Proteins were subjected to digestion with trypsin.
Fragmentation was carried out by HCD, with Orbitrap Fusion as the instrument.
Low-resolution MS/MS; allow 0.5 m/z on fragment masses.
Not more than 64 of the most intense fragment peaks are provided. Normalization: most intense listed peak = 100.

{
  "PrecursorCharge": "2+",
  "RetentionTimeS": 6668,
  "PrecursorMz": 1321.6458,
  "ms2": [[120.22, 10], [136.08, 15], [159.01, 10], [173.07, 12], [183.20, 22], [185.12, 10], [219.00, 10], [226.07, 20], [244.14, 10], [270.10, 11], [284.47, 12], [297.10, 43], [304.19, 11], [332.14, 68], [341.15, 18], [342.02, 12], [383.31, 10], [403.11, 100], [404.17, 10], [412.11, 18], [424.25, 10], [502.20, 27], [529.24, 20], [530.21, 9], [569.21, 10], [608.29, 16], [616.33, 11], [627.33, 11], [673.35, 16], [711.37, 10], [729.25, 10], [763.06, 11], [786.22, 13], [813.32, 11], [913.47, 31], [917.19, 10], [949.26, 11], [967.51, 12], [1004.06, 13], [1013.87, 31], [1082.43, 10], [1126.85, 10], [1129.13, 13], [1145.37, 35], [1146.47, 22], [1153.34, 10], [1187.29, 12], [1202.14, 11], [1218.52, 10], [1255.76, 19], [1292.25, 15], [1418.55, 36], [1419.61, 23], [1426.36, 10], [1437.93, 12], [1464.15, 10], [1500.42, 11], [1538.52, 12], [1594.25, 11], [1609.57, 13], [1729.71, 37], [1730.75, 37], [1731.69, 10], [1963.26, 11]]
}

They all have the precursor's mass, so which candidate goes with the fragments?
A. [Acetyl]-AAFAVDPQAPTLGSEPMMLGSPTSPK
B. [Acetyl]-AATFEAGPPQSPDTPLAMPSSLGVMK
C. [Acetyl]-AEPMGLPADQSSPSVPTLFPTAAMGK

A. For the b and y ions, the match counts are 15 for A, 2 for B and 1 for C.

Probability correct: 99%
What each peak is:
244.14: y2
529.24: y5
616.33: y6
673.35: y7
786.22: y8
917.19: y9
1145.37: y11
1418.55: y14
1729.71: y17
1013.87: y20^2
185.12: b2
332.14: b3
403.11: b4
502.20: b5
913.47: b9
226.07: y2-H2O
304.19: a3
120.22: F immonium
404.17: b4 13C
530.21: y5 13C
1146.47: y11 13C
1419.61: y14 13C
1730.75: y17 13C